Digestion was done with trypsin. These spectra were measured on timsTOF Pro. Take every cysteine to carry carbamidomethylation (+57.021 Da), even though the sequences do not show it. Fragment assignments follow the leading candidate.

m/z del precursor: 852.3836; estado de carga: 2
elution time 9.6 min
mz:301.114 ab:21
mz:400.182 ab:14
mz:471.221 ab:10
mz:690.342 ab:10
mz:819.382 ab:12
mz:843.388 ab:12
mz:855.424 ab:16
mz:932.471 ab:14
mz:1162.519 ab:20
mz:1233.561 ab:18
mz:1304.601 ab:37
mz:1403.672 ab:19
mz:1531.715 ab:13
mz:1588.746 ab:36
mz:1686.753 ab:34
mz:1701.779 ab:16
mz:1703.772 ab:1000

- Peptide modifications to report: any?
  No.

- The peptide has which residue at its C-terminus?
  Residue: lysine (K).

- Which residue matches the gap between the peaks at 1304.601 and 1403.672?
  The residue matching the gap of 99.071 is valine (V), residue mass 99.068.

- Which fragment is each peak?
  690.342 y(5), 819.382 y(6) +E, 932.471 y(7) +L, 1162.519 y(9) +DD, 1233.561 y(10) +A, 1304.601 y(11) +A, 1403.672 y(12) +V, 1531.715 y(13) +Q, 1588.746 y(14) +G, 301.114 b(3) +DGQ, 400.182 b(4) +V, 471.221 b(5) +A, 843.388 parent-H2O(2+), 1703.772 parent

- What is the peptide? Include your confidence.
  DGQVAADDLEEEREK
Estimated confidence: 99%
Other contenders: none found

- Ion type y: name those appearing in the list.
  y5, y6, y7, y9, y10, y11, y12, y13 and y14.